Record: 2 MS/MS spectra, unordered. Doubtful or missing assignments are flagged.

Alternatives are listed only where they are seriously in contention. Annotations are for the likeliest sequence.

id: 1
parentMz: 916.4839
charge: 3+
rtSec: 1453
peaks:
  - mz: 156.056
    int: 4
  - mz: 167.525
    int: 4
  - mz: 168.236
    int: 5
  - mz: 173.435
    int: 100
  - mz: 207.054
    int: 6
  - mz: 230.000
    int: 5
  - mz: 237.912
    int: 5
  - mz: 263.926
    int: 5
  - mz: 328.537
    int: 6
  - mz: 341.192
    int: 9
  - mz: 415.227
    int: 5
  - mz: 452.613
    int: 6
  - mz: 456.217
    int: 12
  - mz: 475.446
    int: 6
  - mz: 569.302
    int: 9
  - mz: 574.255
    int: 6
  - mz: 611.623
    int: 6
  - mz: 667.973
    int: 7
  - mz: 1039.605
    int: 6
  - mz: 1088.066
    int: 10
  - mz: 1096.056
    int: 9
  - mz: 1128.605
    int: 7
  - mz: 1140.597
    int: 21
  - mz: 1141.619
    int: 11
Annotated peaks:
m/z 341.192: y3
m/z 456.217: y4
m/z 569.302: y5
m/z 1140.597: y11
m/z 1096.056: y22 2+
Likeliest peptide: KTDVISGEAGGITQHIGASEVKIN(+0.98)GHK
Probability correct: 0.60

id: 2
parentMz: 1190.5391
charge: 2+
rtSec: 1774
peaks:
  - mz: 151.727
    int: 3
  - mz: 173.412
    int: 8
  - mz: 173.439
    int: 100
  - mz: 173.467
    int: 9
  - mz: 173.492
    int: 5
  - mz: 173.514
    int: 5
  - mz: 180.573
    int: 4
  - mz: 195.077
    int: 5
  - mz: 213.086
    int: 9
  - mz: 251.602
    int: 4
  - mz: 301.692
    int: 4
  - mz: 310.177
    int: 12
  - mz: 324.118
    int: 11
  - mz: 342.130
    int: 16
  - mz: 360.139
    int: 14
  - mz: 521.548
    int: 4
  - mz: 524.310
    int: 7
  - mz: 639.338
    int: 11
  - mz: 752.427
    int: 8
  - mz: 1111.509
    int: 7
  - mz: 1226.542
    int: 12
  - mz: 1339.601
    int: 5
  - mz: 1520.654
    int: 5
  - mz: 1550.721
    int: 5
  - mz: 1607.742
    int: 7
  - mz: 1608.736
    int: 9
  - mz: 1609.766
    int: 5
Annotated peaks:
m/z 310.177: y2
m/z 524.310: y4
m/z 639.338: y5
m/z 752.427: y6
m/z 1111.509: y9
m/z 1226.542: y10
m/z 1339.601: y11
m/z 1550.721: y13
m/z 1607.742: y14
m/z 360.139: b3
m/z 213.086: b2-H2O
m/z 342.130: b3-H2O
m/z 1608.736: y14 iso1
Likeliest peptide: ETEIN(+0.98)GQGPNIDDEDIDTLYK
Probability correct: 0.85
Chemical formula: C100H154N24O43
Matched intensity: 42%
Protein: Tagatose-6-phosphate kinase (fruK, Q185E1)

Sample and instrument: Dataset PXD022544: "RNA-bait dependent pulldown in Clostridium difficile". The biological source of the sample is Clostridioides difficile 630. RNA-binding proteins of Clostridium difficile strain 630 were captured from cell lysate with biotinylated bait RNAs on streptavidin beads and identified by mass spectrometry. The protease used was trypsin. The fragmentation method was HCD, and the measurements were made on Orbitrap Fusion.